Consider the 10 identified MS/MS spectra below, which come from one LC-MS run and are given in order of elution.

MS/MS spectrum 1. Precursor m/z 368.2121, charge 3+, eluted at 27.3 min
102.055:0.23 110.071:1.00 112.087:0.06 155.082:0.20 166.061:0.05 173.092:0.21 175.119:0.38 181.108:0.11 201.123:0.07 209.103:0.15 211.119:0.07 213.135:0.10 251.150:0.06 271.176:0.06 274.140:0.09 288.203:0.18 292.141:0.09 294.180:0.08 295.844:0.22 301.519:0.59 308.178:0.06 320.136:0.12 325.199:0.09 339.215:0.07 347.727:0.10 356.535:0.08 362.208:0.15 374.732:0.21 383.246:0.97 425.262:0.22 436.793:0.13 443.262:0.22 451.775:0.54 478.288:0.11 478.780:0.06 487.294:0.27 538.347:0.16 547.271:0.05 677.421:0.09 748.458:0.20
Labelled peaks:
m/z 175.12: y1 +R
m/z 288.20: y2 +L
m/z 425.26: y3 +H
m/z 213.14: y3++
m/z 538.35: y4 +I
m/z 347.73: y5++ +R
m/z 383.25: y6++ +A
m/z 451.78: y7++ +H
m/z 301.52: y7+++
m/z 487.29: y8++ +A
m/z 325.20: y8+++
m/z 271.18: y2-NH3
m/z 677.42: y5-NH3
m/z 339.22: y5-NH3++
m/z 748.46: y6-NH3
m/z 374.73: y6-NH3++
m/z 443.26: y7-NH3++
m/z 478.78: y8-NH3++
m/z 320.14: b3-H2O
m/z 547.27: b5-H2O
m/z 274.14: b5-H2O++
m/z 102.06: a1
m/z 173.09: a2
m/z 362.21: p-H2O+++
m/z 181.11: internal AH-CO
m/z 209.10: internal AH
m/z 251.15: internal IH
m/z 478.29: internal HARI
m/z 110.07: imm H
m/z 112.09: imm R-NH3
ID: EAHARIHLR [very high, 99%]

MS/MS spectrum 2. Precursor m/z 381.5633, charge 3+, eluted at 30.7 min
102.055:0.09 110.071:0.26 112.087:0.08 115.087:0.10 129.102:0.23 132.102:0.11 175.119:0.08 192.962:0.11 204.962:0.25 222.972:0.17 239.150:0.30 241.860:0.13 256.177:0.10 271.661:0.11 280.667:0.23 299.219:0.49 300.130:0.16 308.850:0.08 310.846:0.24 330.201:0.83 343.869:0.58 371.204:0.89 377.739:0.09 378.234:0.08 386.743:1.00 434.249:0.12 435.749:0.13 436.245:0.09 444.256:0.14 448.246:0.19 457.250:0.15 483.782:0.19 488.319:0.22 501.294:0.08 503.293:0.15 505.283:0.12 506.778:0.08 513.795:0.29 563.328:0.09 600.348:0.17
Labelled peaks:
m/z 132.10: y1 +L
m/z 488.32: y4 +TRV
m/z 386.74: y6++ +QR
m/z 444.26: y7++ +D
m/z 256.18: b2 +VR
m/z 371.20: b3 +D
m/z 377.74: y6-H2O++
m/z 378.23: y6-NH3++
m/z 513.80: y8-NH3++
m/z 239.15: b2-NH3
m/z 448.25: b7-NH3++
m/z 112.09: imm R-NH3
ID: VRDQRTRVL [very high, 99%]

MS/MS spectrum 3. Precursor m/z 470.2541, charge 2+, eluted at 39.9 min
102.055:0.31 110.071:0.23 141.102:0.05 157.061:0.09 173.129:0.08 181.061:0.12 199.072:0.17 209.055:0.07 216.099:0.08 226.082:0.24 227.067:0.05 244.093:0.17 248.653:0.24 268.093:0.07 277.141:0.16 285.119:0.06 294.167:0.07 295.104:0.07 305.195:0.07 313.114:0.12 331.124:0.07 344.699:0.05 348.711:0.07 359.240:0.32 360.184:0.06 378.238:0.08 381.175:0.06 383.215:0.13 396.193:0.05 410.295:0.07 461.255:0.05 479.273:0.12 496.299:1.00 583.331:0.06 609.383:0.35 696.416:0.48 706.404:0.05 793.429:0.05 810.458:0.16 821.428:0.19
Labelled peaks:
m/z 359.24: y3 +RAL
m/z 496.30: y4 +H
m/z 248.65: y4++
m/z 609.38: y5 +L
m/z 305.20: y5++
m/z 696.42: y6 +S
m/z 348.71: y6++
m/z 810.46: y7 +N
m/z 244.09: b2 +EN
m/z 331.12: b3 +S
m/z 479.27: y4-NH3
m/z 793.43: y7-NH3
m/z 226.08: b2-H2O
m/z 227.07: b2-NH3
m/z 313.11: b3-H2O
m/z 360.18: b6-H2O++
m/z 396.19: b7-NH3++
m/z 102.06: a1
m/z 216.10: a2
m/z 294.17: internal HR
m/z 110.07: imm H
ID: ENSLHRAL [very high, 99%]

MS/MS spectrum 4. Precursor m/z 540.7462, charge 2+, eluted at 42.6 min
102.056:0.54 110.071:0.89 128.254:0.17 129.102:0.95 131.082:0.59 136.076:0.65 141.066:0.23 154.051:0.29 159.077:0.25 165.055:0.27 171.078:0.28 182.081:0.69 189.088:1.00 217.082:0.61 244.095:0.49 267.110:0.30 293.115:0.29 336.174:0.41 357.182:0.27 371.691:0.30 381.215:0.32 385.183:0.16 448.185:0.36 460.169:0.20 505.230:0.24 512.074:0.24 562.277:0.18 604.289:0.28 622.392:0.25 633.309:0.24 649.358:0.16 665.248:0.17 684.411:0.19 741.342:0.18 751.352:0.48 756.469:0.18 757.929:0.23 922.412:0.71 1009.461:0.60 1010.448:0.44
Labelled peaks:
m/z 182.08: y1 +Y
m/z 448.19: y3 +HE
m/z 604.29: y4 +R
m/z 751.35: y5 +F
m/z 922.41: y7 +GN
m/z 1009.46: y8 +S
m/z 505.23: y8++
m/z 159.08: b2 +AS
m/z 633.31: b6
m/z 293.12: y2-H2O
m/z 141.07: b2-H2O
m/z 131.08: a2
m/z 267.11: internal HE
m/z 102.06: imm E
m/z 110.07: imm H
m/z 136.08: imm Y
ID: ASGNFRHEY [very high, 99%]

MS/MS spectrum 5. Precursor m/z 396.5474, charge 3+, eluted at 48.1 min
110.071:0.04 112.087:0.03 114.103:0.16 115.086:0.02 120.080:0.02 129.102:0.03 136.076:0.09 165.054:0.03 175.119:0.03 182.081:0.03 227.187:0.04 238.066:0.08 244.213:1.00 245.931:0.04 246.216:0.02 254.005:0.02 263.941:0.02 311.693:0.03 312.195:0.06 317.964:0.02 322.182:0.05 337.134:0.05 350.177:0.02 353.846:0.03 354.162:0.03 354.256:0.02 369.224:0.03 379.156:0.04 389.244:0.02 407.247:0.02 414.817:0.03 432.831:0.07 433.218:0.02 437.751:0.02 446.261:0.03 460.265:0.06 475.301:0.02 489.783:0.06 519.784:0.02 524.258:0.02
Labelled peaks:
m/z 182.08: y1 +Y
m/z 407.25: b3 +RIH
m/z 460.27: b7++
m/z 389.24: b3-H2O
m/z 110.07: imm H
m/z 112.09: imm R-NH3
m/z 136.08: imm Y
ID: RIHIRENSY [high, 90%]

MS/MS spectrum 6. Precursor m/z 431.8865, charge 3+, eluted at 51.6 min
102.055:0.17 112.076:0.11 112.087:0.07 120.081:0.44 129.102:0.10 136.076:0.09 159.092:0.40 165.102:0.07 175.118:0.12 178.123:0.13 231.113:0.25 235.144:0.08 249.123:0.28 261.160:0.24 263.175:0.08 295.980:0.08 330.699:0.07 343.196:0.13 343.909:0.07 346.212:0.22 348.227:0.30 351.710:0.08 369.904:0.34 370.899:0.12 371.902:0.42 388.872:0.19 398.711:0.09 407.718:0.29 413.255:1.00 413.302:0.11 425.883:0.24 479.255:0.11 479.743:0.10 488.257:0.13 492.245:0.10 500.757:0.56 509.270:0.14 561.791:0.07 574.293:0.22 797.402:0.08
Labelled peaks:
m/z 175.12: y1 +R
m/z 351.71: y5++
m/z 509.27: y7++ +WE
m/z 388.87: y8+++ +F
m/z 343.20: y5-NH3++
m/z 407.72: y6-NH3++
m/z 500.76: y7-NH3++
m/z 574.29: y8-NH3++
m/z 102.06: a1
m/z 249.12: a2
m/z 425.88: p-H2O+++
m/z 112.09: imm R-NH3
m/z 120.08: imm F
m/z 159.09: imm W
ID: EFWERSRQR [high, 90%]

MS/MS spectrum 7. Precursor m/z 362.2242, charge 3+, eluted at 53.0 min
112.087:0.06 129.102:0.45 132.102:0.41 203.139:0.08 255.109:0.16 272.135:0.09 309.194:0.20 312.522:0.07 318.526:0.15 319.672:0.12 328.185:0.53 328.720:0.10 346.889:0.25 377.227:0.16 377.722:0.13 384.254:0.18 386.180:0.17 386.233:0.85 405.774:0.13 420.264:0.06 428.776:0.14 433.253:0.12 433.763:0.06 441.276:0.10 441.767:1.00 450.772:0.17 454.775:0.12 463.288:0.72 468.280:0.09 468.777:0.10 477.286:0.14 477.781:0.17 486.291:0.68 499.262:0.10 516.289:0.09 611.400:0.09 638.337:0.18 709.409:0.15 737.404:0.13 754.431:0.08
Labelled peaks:
m/z 132.10: y1 +L
m/z 203.14: y2 +A
m/z 272.14: b2 +DR
m/z 386.18: b3 +N
m/z 499.26: b4 +L
m/z 328.19: b5++ +R
m/z 754.43: b6 +V
m/z 377.72: b6++
m/z 441.77: b7++ +K
m/z 477.29: b8++ +A
m/z 255.11: b2-NH3
m/z 638.34: b5-NH3
m/z 319.67: b5-NH3++
m/z 737.40: b6-NH3
m/z 433.25: b7-NH3++
m/z 468.28: b8-H2O++
m/z 468.78: b8-NH3++
m/z 112.09: imm R-NH3
ID: DRNLRVKAL [very high, 99%]

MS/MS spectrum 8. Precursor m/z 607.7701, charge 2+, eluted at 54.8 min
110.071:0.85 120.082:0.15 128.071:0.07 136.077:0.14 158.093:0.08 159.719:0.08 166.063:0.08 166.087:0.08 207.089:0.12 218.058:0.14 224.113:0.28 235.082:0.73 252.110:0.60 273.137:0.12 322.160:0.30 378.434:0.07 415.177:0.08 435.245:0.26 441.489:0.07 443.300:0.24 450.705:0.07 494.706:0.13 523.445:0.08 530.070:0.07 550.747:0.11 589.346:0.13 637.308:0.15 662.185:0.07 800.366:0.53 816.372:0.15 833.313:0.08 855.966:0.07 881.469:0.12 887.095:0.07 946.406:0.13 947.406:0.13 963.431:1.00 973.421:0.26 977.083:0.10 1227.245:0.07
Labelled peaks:
m/z 166.09: y1 +F
m/z 637.31: y5
m/z 800.37: y6 +Y
m/z 963.43: y7 +Y
m/z 550.75: y8++ +H
m/z 252.11: b2 +NH
m/z 415.18: b3 +Y
m/z 946.41: y7-NH3
m/z 235.08: b2-NH3
m/z 224.11: a2
m/z 110.07: imm H
m/z 120.08: imm F
m/z 136.08: imm Y
m/z 947.41: y7-NH3 isotope
ID: NHYYRNNSF [very high, 99%]

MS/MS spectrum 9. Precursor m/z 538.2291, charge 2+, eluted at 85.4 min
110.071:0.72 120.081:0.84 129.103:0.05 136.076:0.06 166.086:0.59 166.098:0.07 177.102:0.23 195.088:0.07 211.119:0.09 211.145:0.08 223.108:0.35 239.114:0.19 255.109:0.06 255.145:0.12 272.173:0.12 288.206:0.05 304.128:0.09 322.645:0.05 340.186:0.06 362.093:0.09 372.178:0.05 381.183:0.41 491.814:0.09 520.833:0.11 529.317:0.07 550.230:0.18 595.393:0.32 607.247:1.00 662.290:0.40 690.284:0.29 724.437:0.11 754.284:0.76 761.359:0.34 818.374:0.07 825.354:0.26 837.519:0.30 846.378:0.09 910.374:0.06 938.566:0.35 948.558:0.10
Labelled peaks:
m/z 166.09: y1 +F
m/z 223.11: y2 +G
m/z 550.23: b4
m/z 607.25: b5 +G
m/z 304.13: b5++
m/z 754.28: b6 +M(+15.99)
m/z 910.37: b8 +VG
m/z 255.11: b2-NH3
m/z 690.28: b6-CH4SO
m/z 846.38: b8-CH4SO
m/z 120.08: imm F
m/z 136.08: imm Y
ID: DRYDGM(+15.99)VGF [very high, 99%]
Likely interfering peptide: HTLEPLIPR, 2+, precursor 538.32. Ions: b2 239.11, y2 272.17, y5 595.39, y6 724.44, y7 837.52, y8 938.57

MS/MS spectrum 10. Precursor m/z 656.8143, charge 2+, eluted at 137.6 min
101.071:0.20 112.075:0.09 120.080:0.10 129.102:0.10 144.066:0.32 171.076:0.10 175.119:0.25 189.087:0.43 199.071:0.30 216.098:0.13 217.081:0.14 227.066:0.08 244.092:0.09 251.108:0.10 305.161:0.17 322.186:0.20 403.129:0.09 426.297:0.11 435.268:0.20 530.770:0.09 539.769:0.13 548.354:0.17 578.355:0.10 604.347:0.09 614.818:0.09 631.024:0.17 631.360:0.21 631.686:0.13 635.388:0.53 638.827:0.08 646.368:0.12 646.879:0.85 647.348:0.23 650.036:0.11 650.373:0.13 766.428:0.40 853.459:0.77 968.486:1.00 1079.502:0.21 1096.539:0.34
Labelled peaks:
m/z 175.12: y1 +R
m/z 322.19: y2 +F
m/z 435.27: y3 +L
m/z 548.35: y4 +L
m/z 635.39: y5 +S
m/z 766.43: y6 +M
m/z 853.46: y7 +S
m/z 968.49: y8 +D
m/z 1096.54: y9 +Q
m/z 217.08: b2 +DT
m/z 305.16: y2-NH3
m/z 1079.50: y9-NH3
m/z 539.77: y9-H2O++
m/z 199.07: b2-H2O
m/z 189.09: a2
m/z 216.10: internal QD-CO
m/z 244.09: internal QD
m/z 101.07: imm Q
m/z 120.08: imm F
ID: DTQDSMSLLFR [very high, 99%]

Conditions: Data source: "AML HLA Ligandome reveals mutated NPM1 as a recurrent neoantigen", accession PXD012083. Origin (species): Homo sapiens. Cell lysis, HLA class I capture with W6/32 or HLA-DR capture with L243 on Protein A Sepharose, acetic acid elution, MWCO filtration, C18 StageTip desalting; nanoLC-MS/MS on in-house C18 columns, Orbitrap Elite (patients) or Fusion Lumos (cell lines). Sample conditions: material: peripheral blood mononuclear cells; clinical group: acute myeloid leukemia; extract: HLA-bound peptides (immunoprecipitation). Enzyme field: none; sample not digested. How were the ions fragmented? By HCD.